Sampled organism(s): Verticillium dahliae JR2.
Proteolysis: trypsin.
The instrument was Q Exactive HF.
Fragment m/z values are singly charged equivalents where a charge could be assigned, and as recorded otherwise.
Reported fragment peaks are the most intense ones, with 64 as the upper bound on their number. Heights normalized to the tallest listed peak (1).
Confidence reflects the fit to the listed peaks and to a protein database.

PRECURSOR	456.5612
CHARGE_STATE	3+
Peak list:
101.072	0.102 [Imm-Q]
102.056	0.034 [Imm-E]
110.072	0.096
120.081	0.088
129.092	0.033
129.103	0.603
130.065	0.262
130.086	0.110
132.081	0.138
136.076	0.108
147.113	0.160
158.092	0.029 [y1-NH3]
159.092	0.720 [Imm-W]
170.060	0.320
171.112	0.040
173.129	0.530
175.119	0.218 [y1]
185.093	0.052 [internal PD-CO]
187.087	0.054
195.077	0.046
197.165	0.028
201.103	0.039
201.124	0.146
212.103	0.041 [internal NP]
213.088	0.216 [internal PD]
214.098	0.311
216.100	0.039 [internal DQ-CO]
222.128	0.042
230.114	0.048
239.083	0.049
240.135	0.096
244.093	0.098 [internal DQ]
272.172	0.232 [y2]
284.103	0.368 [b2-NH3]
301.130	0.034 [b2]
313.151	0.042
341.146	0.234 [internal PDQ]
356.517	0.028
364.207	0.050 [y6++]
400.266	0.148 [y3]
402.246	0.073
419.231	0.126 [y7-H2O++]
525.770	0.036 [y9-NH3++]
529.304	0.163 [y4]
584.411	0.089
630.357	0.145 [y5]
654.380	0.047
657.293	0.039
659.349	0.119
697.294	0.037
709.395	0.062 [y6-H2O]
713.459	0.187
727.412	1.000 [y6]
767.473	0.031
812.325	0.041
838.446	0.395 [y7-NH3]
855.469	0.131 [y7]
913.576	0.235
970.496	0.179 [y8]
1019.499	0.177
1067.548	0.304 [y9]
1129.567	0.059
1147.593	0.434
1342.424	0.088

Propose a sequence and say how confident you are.
WNPDQPTEKPR (confident)

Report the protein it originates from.
Succinate dehydrogenase [ubiquinone] iron-sulfur subunit, mitochondrial (BJF96_g4755, A0A2J8FQC2), residues 51 to 61.

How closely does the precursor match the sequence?
From the calculated m/z, 456.5616, an error of -0.9 ppm follows.

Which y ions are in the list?
y1, y2, y3, y4, y5, y6, y7, y8 and y9.

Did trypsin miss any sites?
Missed sites: 0.